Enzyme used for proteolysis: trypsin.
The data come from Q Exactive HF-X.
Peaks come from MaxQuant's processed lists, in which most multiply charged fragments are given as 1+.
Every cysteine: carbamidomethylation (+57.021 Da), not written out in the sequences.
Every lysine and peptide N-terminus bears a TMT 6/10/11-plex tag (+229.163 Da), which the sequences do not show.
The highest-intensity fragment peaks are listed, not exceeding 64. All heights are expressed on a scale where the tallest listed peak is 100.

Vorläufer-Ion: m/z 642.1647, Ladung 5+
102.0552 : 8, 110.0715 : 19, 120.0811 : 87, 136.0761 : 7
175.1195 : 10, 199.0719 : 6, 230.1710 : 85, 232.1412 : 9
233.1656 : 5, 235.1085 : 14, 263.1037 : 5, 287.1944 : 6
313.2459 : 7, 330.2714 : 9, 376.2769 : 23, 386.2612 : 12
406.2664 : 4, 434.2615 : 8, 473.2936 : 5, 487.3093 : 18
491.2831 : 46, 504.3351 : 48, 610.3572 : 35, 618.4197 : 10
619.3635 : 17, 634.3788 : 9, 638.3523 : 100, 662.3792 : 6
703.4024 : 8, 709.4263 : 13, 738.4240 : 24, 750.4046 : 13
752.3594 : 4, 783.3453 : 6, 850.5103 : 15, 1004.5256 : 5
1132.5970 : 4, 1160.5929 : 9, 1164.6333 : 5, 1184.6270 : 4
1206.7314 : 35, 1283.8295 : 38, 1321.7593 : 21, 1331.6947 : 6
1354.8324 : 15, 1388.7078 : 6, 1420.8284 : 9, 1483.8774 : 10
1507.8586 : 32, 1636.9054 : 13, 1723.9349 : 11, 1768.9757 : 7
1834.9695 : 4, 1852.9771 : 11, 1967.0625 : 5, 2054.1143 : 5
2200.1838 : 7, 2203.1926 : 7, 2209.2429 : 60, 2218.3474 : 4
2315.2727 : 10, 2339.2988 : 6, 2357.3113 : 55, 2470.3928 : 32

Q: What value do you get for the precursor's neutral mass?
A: The value is 3205.787 Da, the product of (m/z − 1.00728) and 5.

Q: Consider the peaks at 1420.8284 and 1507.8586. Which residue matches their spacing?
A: Gap: 87.0302 | Match: serine (S) | Residue mass: 87.0320

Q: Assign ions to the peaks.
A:
376.2769: y1 +K
504.3351: y2 +Q
619.3635: y3 +D
750.4046: y4 +M
1206.7314: y6 +KV
1321.7593: y7 +D
1420.8284: y8 +V
1507.8586: y9 +S
1636.9054: y10 +E
1723.9349: y11 +S
1852.9771: y12 +E
2357.3113: y14 +FK
2470.3928: y15 +L
287.1944: b1 +G
434.2615: b2 +F
491.2831: b3 +G
638.3523: b4 +F
850.5103: b6 +VL
1354.8324: b8 +FK
1483.8774: b9 +E
487.3093: y2-NH3
1834.9695: y12-H2O
2339.2988: y14-H2O
1768.9757: b12-H2O
406.2664: a2
610.3572: a4
473.2936: internal DK
618.4197: internal LFK
634.3788: internal FKE
703.4024: internal DKVM
102.0552: E immonium
120.0811: F immonium
230.1710: tag ion

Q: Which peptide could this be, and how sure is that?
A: GFGFVLFKESESVDKVMDQK - confident